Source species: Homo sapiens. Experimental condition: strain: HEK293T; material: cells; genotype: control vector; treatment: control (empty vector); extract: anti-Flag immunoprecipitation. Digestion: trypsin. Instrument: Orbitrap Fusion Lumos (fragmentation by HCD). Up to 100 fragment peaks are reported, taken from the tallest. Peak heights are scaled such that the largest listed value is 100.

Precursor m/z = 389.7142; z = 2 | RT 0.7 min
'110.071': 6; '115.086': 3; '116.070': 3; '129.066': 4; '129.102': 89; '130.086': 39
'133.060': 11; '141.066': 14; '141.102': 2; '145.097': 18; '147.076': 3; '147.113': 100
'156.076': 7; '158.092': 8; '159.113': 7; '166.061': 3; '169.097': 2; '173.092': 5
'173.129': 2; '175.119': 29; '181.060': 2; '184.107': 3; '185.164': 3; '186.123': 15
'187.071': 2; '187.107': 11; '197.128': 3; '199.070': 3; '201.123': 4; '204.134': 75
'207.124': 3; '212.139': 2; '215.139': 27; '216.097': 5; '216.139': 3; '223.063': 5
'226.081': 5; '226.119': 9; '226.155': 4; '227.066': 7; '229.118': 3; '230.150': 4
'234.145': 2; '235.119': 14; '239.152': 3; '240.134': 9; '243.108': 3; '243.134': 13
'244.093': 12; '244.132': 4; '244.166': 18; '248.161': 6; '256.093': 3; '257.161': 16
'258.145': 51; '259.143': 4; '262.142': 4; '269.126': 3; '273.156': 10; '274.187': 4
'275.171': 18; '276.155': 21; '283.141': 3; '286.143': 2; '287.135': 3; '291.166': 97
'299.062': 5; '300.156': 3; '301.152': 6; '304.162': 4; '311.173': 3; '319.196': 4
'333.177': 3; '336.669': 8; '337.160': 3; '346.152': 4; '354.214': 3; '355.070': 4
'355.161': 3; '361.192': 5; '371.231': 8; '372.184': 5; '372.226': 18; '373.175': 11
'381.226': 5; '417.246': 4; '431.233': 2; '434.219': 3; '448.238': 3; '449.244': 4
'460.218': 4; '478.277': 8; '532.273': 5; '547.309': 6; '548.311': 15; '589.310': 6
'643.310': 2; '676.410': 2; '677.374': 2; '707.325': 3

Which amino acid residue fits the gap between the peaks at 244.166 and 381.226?
The step is 137.060; histidine (H) has residue mass 137.059 and matches it.

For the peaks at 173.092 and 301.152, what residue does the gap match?
gap=128.060; residue=glutamine (Q); residue mass=128.059

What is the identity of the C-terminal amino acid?
Lysine (K)

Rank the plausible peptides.
TAQPHPK
Posterior probability: 0.98
Other candidates: -

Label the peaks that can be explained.
110.071 (imm H); 129.102 (y1-H2O); 130.086 (y1-NH3); 145.097 (a2); 147.113 (y1); 173.092 (b2); 226.155 (y2-H2O); 244.166 (y2); 273.156 (a3); 283.141 (b3-H2O); 301.152 (b3); 381.226 (y3); 478.277 (y4); 589.310 (y5-NH3); 677.374 (y6)

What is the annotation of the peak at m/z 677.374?
That's y6 at m/z 677.374, in other words the last 6 residues (AQPHPK), charge 1+.